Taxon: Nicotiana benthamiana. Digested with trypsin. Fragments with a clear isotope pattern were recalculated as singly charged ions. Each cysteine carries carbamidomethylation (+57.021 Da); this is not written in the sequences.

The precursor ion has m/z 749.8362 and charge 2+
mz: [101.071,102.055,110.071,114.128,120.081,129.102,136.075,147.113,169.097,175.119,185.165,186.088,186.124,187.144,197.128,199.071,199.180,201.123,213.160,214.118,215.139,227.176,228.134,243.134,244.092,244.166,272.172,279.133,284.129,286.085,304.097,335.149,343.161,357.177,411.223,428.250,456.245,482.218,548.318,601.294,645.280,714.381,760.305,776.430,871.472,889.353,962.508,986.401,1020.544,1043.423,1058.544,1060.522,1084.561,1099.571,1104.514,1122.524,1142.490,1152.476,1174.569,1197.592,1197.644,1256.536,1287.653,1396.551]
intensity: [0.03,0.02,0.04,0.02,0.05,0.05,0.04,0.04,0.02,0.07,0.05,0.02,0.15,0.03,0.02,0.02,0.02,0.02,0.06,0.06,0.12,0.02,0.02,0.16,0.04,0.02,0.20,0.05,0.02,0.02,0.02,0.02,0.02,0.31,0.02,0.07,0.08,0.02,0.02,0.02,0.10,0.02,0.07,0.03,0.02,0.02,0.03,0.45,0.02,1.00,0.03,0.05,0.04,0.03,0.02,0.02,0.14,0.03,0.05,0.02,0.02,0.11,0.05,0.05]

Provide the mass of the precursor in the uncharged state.
Subtract 1.00728 from the m/z and multiply the result by 2: 1497.658 Da.

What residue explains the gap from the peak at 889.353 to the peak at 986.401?
Gap 97.048: proline (P), residue mass 97.053.

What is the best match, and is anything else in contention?
LENVGPEDYFCR
How sure: 0.99

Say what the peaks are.
175.119: y1
335.149: y2
482.218: y3
645.280: y4
760.305: y5
889.353: y6
986.401: y7
1043.423: y8
1142.490: y9
1256.536: y10
243.134: b2
357.177: b3
456.245: b4
215.139: a2
428.250: a4
186.124: NV-CO internal
214.118: NV internal
244.092: EN internal
343.161: ENV internal
102.055: Imm-E
120.081: Imm-F
136.075: Imm-Y

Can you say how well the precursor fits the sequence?
The theoretical m/z is 749.8352, which gives an error of +1.3 ppm.

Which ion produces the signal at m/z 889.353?
m/z 889.353 is identified as y6, representing the last 6 residues (EDYFCR), charge 1+.